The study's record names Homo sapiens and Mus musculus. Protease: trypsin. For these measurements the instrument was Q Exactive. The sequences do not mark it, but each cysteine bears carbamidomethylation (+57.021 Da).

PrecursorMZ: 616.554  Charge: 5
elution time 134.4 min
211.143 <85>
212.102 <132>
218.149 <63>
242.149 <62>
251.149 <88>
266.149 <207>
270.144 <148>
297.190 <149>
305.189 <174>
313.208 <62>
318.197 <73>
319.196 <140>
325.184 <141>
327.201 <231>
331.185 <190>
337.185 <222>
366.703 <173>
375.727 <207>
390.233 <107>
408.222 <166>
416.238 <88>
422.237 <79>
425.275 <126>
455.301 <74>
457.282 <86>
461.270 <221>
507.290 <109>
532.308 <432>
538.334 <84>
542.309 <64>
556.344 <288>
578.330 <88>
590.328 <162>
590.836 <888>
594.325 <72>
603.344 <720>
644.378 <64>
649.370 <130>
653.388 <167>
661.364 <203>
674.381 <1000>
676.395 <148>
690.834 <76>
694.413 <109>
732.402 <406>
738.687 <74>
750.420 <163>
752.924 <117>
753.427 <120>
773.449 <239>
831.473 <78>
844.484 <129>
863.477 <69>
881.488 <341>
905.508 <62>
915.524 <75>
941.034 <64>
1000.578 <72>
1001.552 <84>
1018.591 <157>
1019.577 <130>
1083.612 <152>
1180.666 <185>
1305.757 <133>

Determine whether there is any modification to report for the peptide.
None.

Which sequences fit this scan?
VGKAVTPPMPLLTPATPGGLPPAAAVAAAAATAK
Assignment confidence: 99%

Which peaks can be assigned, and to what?
211.143 internal-PL | 212.102 internal-PGG | 218.149 y2 | 242.149 internal-AAV | 266.149 internal-PPA | 270.144 internal-TPA | 318.197 b7-H2O 2+ | 319.196 y3 | 325.184 internal-PGGL | 327.201 b7 2+ | 337.185 internal-PPAA | 375.727 b8 2+ | 390.233 y4 | 408.222 internal-PPAAA | 422.237 internal-PGGLP | 425.275 internal-PLLT | 461.270 y5 | 507.290 internal-PPAAAV | 532.308 y6 | 538.334 b6-H2O | 542.309 y13 2+ | 556.344 b6 | 590.836 y14 2+ | 603.344 y7 | 644.378 b13-H2O 2+ | 649.370 internal-PPMPLL | 674.381 y8 | 752.924 y18 2+ | 753.427 y18 2+ iso1 | 773.449 y9 | 844.484 y10 | 863.477 b9-H2O | 881.488 b9 | 915.524 y11 | 941.034 b20-H2O 2+ | 1083.612 y13 | 1180.666 y14 | 1305.757 b13

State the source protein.
Poly(U)-binding-splicing factor PUF60 (PUF60, Q9UHX1, Homo sapiens), residues 299 to 332; it is shared, with other genes numbering 1.

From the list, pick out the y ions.
y2, y3, y4, y5, y6, y7, y8, y9, y10, y11, y13, y14 and y18.

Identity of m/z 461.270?
m/z 461.270 is assigned as y5, that is, the last 5 residues (AATAK), charge 1+.

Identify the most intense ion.
m/z 674.381 = y8; the last 8 residues (AAAAATAK), charge 1+.